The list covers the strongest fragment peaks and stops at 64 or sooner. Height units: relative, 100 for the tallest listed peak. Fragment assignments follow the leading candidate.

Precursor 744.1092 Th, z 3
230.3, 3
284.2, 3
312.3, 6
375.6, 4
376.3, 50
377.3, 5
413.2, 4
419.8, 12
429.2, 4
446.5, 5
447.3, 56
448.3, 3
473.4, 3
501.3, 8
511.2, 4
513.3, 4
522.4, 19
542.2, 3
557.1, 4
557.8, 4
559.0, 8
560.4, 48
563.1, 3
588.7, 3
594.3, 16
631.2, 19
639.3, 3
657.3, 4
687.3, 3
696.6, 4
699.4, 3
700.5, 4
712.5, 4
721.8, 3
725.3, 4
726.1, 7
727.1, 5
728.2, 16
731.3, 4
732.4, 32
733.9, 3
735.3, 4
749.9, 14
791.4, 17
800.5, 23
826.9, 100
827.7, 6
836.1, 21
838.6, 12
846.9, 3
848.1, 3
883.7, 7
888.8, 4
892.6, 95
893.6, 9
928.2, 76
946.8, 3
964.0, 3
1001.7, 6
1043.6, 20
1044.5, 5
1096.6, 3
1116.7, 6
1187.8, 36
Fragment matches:
y1+ +K[TMT6plex]: 376.3
y5+: 732.4
y8+ +PN[Deamidated]V: 1043.6
y8++: 522.4
y9++ +A: 557.8
b6+: 838.6
b6++: 419.8
b7+ +Y: 1001.7
b8+ +D: 1116.7
b8++: 559.0
b9+ +A: 1187.8
b11++ +PN[Deamidated]: 700.5
b12++ +V: 749.9
b16++: 928.2
b9++ or b4-H2O+: 594.3
y1+ iso1: 377.3
y8+ iso1: 1044.5
ID: [TMT6plex]-LPATLLYDAPN[Deamidated]VAALTK[TMT6plex]
Posterior probability: 0.95
Formula: C98[13C]8H174N20[15N]2O29; Error: +1.4 ppm; Matched intensity: 37%; Taxon: Paratrimastix pyriformis

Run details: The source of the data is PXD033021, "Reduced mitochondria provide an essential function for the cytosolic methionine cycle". The sample is from Paratrimastix pyriformis. Conditions of this sample: material: cells; tmt channels: differential centrifugation subcellular fractions (LOPIT). Cleaved with trypsin. The measurements used Orbitrap Fusion as the mass spectrometer and CID for fragmentation. Fragments were measured at unit resolution, so match them within 0.5 m/z.